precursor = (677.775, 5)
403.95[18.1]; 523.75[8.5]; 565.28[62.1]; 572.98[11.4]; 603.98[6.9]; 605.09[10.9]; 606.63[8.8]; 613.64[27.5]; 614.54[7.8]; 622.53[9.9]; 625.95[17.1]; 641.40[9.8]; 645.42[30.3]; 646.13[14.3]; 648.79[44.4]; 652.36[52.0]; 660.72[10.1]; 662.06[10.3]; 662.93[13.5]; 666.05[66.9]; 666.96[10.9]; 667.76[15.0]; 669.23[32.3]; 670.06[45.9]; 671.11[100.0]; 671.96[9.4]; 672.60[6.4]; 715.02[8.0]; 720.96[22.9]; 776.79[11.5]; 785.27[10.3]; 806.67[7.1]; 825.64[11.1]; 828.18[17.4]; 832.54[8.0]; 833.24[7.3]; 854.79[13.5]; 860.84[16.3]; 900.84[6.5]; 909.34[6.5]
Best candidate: RARAHVDALRTHLAPYSDELRQRLAARLE (low)
Measured neutral mass: 3383.839 Da
Interpreted peaks: 403.95 is b7++; 606.63 is y15+++; 613.64 is y10++; 672.60 is y6; 720.96 is b19+++; 785.27 is b14++; 806.67 is b7; 860.84 is y14++ or y22+++; 909.34 is y15++

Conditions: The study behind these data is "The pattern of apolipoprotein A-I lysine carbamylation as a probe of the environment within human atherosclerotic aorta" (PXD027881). Species: Homo sapiens. Protein digestion was performed with Glu-C. For these measurements the instrument was Orbitrap Fusion Lumos and fragmentation was done by CID. MS2 resolution: low (0.5 m/z tolerance).